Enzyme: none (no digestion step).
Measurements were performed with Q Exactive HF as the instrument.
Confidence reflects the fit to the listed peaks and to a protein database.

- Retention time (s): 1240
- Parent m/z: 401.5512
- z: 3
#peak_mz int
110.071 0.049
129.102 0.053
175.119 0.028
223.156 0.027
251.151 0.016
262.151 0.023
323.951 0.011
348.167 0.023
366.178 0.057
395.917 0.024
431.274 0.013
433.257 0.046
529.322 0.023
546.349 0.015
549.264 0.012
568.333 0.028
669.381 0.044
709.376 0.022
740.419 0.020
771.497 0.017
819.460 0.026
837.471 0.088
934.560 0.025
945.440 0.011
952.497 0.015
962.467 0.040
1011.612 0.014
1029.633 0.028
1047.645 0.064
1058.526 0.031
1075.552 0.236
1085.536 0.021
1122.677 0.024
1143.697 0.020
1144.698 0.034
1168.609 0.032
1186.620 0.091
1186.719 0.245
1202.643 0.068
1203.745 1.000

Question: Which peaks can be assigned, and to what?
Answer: y3 431.274, y4 568.333, y5 669.381, y6 740.419, y7 837.471, y8 952.497, b2 251.151, b3 366.178, y1-H2O 129.102, y7-H2O 819.460, b3-H2O 348.167, a2 223.156, precursor 1202.643, Imm-H 110.071

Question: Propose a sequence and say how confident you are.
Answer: HIDPATHRQK (99%)